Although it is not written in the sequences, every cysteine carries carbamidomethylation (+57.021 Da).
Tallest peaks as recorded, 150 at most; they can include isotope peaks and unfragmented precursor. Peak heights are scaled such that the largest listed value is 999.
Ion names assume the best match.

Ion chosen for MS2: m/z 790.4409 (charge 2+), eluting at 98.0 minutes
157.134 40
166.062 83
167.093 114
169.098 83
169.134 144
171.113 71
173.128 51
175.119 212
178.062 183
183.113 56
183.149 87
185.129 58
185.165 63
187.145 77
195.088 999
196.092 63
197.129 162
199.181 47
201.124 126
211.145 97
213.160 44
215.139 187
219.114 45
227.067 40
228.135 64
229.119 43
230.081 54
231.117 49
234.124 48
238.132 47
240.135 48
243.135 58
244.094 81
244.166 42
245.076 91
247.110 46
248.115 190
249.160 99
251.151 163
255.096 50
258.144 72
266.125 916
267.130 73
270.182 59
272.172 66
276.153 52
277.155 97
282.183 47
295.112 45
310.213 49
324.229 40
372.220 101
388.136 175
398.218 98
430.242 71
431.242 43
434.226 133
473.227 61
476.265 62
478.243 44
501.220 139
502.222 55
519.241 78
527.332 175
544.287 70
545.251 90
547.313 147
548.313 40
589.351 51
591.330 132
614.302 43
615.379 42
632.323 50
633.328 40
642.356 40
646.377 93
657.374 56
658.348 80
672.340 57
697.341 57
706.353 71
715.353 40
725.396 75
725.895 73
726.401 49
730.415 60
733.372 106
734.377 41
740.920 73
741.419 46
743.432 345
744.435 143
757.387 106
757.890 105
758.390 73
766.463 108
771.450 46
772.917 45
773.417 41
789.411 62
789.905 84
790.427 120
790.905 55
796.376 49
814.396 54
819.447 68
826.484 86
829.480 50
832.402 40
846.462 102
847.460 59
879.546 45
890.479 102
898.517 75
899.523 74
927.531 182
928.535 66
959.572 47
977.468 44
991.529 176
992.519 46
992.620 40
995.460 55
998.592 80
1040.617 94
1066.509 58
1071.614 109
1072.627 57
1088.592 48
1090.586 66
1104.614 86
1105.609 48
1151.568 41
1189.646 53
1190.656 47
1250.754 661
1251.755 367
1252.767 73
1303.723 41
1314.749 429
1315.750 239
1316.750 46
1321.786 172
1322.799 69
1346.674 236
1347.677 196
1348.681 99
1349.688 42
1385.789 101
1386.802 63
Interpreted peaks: 167.093 (a(2)+), 175.119 (y(1)+), 195.088 (b(2)+), 196.092 (b(2)+ isotope), 238.132 (a(3)+), 248.115 (b(3)-H2O+), 266.125 (b(3)+), 267.130 (b(3)+ isotope), 270.182 (int IGV), 282.183 (int APL), 324.229 (int PLL), 476.265 (b(5)+), 478.243 (y(4)+), 527.332 (y(5)-CH4SO+), 589.351 (b(6)+), 591.330 (y(5)+), 642.356 (y(6)-CH4SO+), 706.353 (y(6)+), 819.447 (y(7)+), 826.484 (y(8)-CH4SO+), 890.479 (y(8)+), 927.531 (y(9)-CH4SO+), 928.535 (y(9)-CH4SO+ isotope), 991.529 (y(9)+), 1040.617 (y(10)-CH4SO+), 1104.614 (y(10)+), 1105.609 (y(10)+ isotope), 1250.754 (y(12)-CH4SO+), 1251.755 (y(12)-CH4SO+ isotope), 1252.767 (y(12)-CH4SO+ 2nd isotope), 1314.749 (y(12)+), 1315.750 (y(12)+ isotope), 1316.750 (y(12)+ 2nd isotope), 1321.786 (y(13)-CH4SO+), 1322.799 (y(13)-CH4SO+ isotope), 1385.789 (y(13)+), 1386.802 (y(13)+ isotope)
Plausible peptides:
- GHAPLLTALDIGVM(+15.99)R, 0.99
Modifications: oxidation on M14
Calculated mass: 1578.8552 Da
Precursor error: +7.6 ppm
Share of listed intensity explained: 43%
Bonds covered: 10 of 14
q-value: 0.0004
Order taken from the database: G1-H2, P4-L5, G12-M14

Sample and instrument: The enzyme used for digestion was trypsin. Analysis was carried out on Q Exactive.